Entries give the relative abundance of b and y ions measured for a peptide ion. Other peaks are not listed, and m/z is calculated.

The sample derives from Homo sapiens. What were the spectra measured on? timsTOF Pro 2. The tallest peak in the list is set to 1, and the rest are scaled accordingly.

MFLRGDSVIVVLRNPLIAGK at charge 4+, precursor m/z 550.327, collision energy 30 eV
204.134=0.069 y2
275.171=0.372 y3
279.116=0.066 b2
299.700=0.064 y6++
360.679=0.026 b6++
388.255=0.251 y4
392.200=0.029 b3
404.195=0.039 b7++
434.772=0.093 y8++
453.729=0.055 b8++
491.314=0.303 y9++
501.340=0.064 y5
510.271=0.036 b9++
540.848=0.607 y10++
548.301=0.027 b4
559.805=0.061 b10++
590.382=1.000 y11++
598.392=0.118 y6
605.323=0.034 b5
609.339=0.059 b11++
646.924=0.585 y12++
696.458=0.155 y13++
712.435=0.047 y7
720.350=0.171 b6
739.974=0.078 y14++
743.932=0.068 b13++
797.488=0.030 y15++
800.953=0.181 b14++
807.382=0.829 b7
825.999=0.062 y16++
849.480=0.046 b15++
868.536=0.085 y8
906.022=0.026 b16++
906.450=0.974 b8
960.591=0.024 y18++
962.564=0.030 b17++
981.620=0.107 y9
998.082=0.046 b18++
1019.534=0.204 b9
1080.689=0.038 y10
1118.603=0.068 b10
1179.757=0.048 y11
1217.671=0.020 b11
1292.841=0.028 y12

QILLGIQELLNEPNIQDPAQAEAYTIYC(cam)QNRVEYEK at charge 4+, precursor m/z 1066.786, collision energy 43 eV
242.150=0.300 b2
355.234=0.337 b3
468.318=0.466 b4
525.340=0.130 b5
568.261=0.430 y4
638.424=0.549 b6
694.817=0.839 y10++
766.482=0.420 b7
801.883=0.487 y12++
895.525=0.461 b8
983.454=0.528 y15++
1008.609=0.694 b9
1018.973=0.777 y16++
1083.002=0.575 y17++
1118.521=0.580 y18++
1121.693=0.565 b10
1167.047=0.601 y19++
1224.560=0.798 y20++
1225.563=1.000 y9
1235.736=0.363 b11
1288.590=0.736 y21++
1345.132=0.430 y22++
1364.778=0.549 b12
1402.153=0.492 y23++
1450.680=0.787 y24++
1515.201=0.414 y25++
1572.222=0.565 y26++

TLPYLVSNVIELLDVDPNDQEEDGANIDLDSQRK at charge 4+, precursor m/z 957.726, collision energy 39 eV
312.192=0.533 b3
475.255=0.364 b4
518.305=0.703 y4
687.408=1.000 b6
859.403=0.515 y15++
888.483=0.600 b8
973.938=0.703 y17++
987.551=0.691 b9
1022.464=0.879 y18++
1079.978=0.679 y19++
1100.635=0.388 b10
1129.512=0.521 y20++
1187.026=0.600 y21++
1229.678=0.164 b11
1243.568=0.467 y22++
1300.109=0.412 y23++
1342.762=0.394 b12
1364.631=0.394 y24++
1421.173=0.467 y25++
1455.846=0.418 b13
1470.707=0.485 y26++

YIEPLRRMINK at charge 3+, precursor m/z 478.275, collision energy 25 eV
261.156=0.222 y2
277.155=0.424 b2
505.280=0.061 y4
514.313=0.385 y8++
578.835=1.000 y9++
635.377=0.646 y10++
643.856=0.303 b10++
661.381=0.350 y5

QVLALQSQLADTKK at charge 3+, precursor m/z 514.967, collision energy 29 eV
376.255=0.625 y3
412.255=0.431 b4
445.751=1.000 y8++
491.282=0.802 y4
509.780=0.371 y9++
562.320=0.276 y5
566.322=0.405 y10++
601.841=0.371 y11++
653.398=0.422 b6
658.383=0.479 y12++
675.404=0.733 y6
698.893=0.401 b13++
740.430=0.043 b7
803.462=0.319 y7
890.494=0.888 y8
1018.553=0.315 y9
1131.637=0.267 y10

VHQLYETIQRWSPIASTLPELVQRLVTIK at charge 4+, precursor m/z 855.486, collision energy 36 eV
237.135=0.755 b2
365.193=0.428 b3
641.341=0.377 b5
771.397=0.749 b12++
939.575=0.503 y17++
956.625=0.484 y8
983.091=0.384 y18++
984.515=0.472 b8
1062.565=1.000 b18++
1069.709=0.296 y9

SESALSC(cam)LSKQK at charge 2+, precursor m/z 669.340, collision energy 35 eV
275.171=0.977 y2
375.151=0.531 b4
403.266=0.945 y3
488.235=0.477 b5
490.298=1.000 y4
603.382=0.656 y5
763.413=0.789 y6
848.382=0.453 b8
850.445=0.289 y7
963.529=0.547 y8
1034.566=0.539 y9
1121.598=0.180 y10
1191.567=0.391 b11

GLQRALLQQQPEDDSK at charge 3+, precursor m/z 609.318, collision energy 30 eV
234.145=0.142 y2
345.651=0.434 y6++
349.172=0.195 y3
440.772=0.279 b8++
455.272=0.137 b4
464.199=0.271 y4
504.801=0.746 b9++
526.310=0.167 b5
568.830=0.297 b10++
593.241=0.147 y5
617.357=0.201 b11++
639.394=0.338 b6
690.294=1.000 y6
752.478=0.300 b7
818.353=0.175 y7
828.421=0.231 y14++
880.536=0.404 b8
946.411=0.203 y8
1008.595=0.132 b9
1136.653=0.340 b10
1187.554=0.150 y10

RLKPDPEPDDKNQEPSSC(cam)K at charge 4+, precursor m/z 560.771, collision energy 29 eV
305.687=0.604 b5++
307.143=0.075 y2
394.175=0.329 y3
398.287=0.455 b3
418.735=0.400 b7++
475.206=0.373 y8++
481.208=0.318 y4
495.340=0.235 b4
539.253=0.424 y9++
578.260=0.471 y5
596.767=0.521 y10++
610.367=1.000 b5
646.336=0.435 b11++
654.280=0.169 y11++
702.807=0.502 y12++
707.303=0.278 y6
707.420=0.145 b6
815.854=0.459 y14++
835.361=0.533 y7
836.462=0.271 b7
923.950=0.357 b16++
949.404=0.251 y8
1048.542=0.318 b9
1307.553=0.271 y11
1404.606=0.282 y12

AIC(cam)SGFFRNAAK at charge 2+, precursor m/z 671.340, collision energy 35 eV
345.159=1.000 b3
559.331=0.917 y5
910.489=0.952 y8
997.521=0.714 y9
1124.531=0.262 b10
1157.552=0.476 y10
1195.568=0.524 b11

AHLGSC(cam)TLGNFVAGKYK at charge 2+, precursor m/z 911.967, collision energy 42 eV
322.187=0.642 b3
495.293=0.717 y4
812.466=0.775 y7
840.403=1.000 b8
1096.615=0.567 y10
1197.663=0.617 y11
1501.747=0.408 y14
1513.758=0.442 b15
1614.831=0.383 y15

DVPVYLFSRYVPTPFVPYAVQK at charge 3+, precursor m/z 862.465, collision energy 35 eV
374.240=0.204 y3
402.734=0.232 y7++
411.224=0.255 b4
524.795=0.581 y9++
539.290=0.363 b9++
574.287=0.303 b5
608.340=0.173 y5
620.822=0.261 b10++
623.845=1.000 y11++
670.356=0.289 b11++
673.379=0.241 y12++
687.371=0.161 b6
705.393=0.473 y6
754.911=0.082 y13++
804.461=0.068 y7
834.440=0.263 b7
876.478=0.272 y15++
941.001=0.272 b16++
950.012=0.354 y16++
951.530=0.207 y8
1006.554=0.051 y17++
1048.583=0.170 y9
1077.573=0.150 b9
1088.085=0.249 y18++
1137.620=0.249 y19++
1149.630=0.244 y10
1186.146=0.195 y20++
1240.636=0.145 b10
1246.683=0.193 y11
1339.704=0.059 b11
1345.751=0.085 y12
1537.805=0.133 b13

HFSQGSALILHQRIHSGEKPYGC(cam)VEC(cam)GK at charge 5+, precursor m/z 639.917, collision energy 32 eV
285.135=0.423 b2
322.643=0.884 b6++
364.165=0.127 y3
414.704=0.506 b8++
493.208=0.307 y4
500.225=0.476 b4
535.226=0.569 y9++
557.247=0.300 b5
592.276=0.259 y5
644.279=0.435 b6
660.346=0.588 b12++
715.316=1.000 b7
735.821=0.378 y13++
809.328=0.214 y7
828.400=0.371 b8
941.484=0.232 b9
972.391=0.169 y8
1002.973=0.296 y17++
1054.568=0.210 b10
1069.444=0.202 y9
1071.502=0.071 y18++